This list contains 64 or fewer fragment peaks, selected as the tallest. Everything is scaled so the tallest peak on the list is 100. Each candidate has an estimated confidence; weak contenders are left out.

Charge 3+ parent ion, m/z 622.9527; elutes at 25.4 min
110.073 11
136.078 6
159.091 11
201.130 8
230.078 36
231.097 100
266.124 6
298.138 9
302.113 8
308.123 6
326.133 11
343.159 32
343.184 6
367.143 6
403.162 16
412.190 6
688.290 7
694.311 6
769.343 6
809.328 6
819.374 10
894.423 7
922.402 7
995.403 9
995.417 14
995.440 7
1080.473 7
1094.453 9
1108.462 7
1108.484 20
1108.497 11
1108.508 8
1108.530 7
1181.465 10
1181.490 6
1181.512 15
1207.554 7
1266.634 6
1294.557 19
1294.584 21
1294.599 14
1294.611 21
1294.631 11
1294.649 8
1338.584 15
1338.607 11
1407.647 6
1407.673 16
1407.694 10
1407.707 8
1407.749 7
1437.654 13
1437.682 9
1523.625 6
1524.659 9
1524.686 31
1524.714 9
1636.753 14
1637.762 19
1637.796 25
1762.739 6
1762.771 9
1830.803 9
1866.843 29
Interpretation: NDLSVWDYAHQHGIPD
Probability correct: 0.90
Modified residues: none | Formula: C83H115N23O27 | Monoisotopic mass: 1865.8333 Da | Mass error: +1.6 ppm | Backbone bonds with an ion: 5 of 15 | Measured neutral mass: 1865.836 Da
Assignments: 231.097 -> y2; 1338.584 -> y11; 1437.654 -> y12; 1524.686 -> y13; 1637.762 -> y14; 819.374 -> y14 2+; 230.078 -> b2; 343.159 -> b3; 1636.753 -> b14; 326.133 -> b3-NH3; 412.190 -> b4-H2O; 1866.843 -> parent; 110.073 -> imm. H; 136.078 -> imm. Y; 159.091 -> imm. W

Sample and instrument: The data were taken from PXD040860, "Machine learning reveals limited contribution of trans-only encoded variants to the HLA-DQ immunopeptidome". Taxonomy: Homo sapiens. Experimental condition: run type: fraction series; strain: IHW09072; material: HLA-homozygous B lymphoblastoid cells; medium: RPMI with 15% fetal bovine serum and sodium pyruvate; extract: HLA-DQ-bound peptides (SPVL3 antibody affinity eluate); fraction: RP-HPLC fraction 23. Data were acquired on peptides that had not been treated with a protease. The spectra were recorded on TripleTOF 5600.